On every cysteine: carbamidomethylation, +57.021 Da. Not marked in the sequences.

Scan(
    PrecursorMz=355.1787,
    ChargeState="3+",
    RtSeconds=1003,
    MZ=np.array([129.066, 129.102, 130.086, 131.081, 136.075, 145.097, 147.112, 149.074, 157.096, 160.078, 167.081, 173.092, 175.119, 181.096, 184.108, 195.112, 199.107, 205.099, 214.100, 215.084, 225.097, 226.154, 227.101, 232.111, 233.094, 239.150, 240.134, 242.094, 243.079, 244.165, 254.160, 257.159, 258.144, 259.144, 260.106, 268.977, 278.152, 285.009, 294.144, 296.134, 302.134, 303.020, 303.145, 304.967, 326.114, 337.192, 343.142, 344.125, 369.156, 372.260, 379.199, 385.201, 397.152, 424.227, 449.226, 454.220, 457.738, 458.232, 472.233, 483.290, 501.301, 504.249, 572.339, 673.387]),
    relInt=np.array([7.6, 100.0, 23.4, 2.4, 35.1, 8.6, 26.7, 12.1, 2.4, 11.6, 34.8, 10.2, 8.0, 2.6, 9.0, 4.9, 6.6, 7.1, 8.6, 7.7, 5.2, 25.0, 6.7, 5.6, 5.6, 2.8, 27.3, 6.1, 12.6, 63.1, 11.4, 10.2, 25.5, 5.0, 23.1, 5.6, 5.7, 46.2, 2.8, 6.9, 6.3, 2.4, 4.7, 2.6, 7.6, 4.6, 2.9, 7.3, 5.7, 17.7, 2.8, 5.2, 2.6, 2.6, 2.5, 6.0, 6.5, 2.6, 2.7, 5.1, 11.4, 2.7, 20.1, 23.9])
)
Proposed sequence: MQMTAEKPK (confident)
Modified residues: none
Molecular formula: C44H78N12O14S2
Monoisotopic mass: 1062.5202 Da
Explained intensity: 48%
Bonds covered: 7 of 8
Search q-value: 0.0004
Protein match: Cytoskeleton-associated protein 2 (Ckap2, Q3V1H1)
Protein positions: 153-161
Measured neutral mass: 1062.514 Da
Matched peaks:
129.102 → y1-H2O
130.086 → y1-NH3
147.112 → y1
226.154 → y2-H2O
232.111 → a2
242.094 → b2-H2O
243.079 → b2-NH3
244.165 → y2
260.106 → b2
302.134 → int(TAE)
372.260 → y3
457.738 → y8-H2O++
458.232 → y8-NH3++
483.290 → y4-H2O
501.301 → y4
572.339 → y5
673.387 → y6

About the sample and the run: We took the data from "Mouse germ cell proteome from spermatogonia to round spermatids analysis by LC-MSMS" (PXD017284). Biological source: Mus musculus. Sample conditions: material: male germ cells; fraction: fraction 2. Digestion of the proteins employed trypsin. For these measurements the instrument was Q Exactive HF and fragmentation was done by HCD.